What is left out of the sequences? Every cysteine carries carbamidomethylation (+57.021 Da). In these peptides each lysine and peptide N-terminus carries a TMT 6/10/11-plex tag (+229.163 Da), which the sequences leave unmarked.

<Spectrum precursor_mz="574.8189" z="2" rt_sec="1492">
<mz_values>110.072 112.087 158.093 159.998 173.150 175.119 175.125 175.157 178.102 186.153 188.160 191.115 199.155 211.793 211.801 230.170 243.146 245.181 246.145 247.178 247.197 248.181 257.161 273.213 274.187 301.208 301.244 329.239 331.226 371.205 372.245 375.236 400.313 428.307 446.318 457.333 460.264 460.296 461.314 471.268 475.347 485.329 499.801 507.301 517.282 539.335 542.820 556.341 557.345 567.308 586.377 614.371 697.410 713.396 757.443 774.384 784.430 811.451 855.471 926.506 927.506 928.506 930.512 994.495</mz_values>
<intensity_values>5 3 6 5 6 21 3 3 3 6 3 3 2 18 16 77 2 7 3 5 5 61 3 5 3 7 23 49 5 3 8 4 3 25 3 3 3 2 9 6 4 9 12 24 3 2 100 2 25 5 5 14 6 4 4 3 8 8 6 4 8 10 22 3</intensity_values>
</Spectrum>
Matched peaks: immonium R-NH3 at 112.087, y1-NH3 at 158.093, y1 at 175.119, tag ion at 230.170, y2-NH3 at 257.161, a1 at 273.213, y2 at 274.187, b1 at 301.208, y3-NH3 at 371.205, b2 at 372.245, a3 at 457.333, y4-CH4SO at 471.268, b3 at 485.329, parent-CH4SO^2 at 542.820, a4 at 586.377, b4 at 614.371, b5-CH4SO at 697.410, y6-CH4SO at 713.396, y7-CH4SO at 784.430, b6-CH4SO at 811.451
Plausible peptides:
1) AALEM[+15.9949]NVR [90%]
Mods: oxidation on M5; Formula: C45[13C]4H86N13[15N]O15S; Calculated mass: 1147.6222 Da; Error: +0.9 ppm; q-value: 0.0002; Order not shown by the fragments: M5-N6

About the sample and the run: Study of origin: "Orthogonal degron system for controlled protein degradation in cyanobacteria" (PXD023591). The biological material was derived from Synechococcus elongatus PCC 7942 = FACHB-805. Sample conditions: strain: PCC 7942; method: TMT labelling, nanoLC-MS/MS Q Exactive HF-X, HCD DDA; mixed conditions: uninduced, 2 h induced, 4 h induced degron system (3 replicates each). Protease for the digest: trypsin.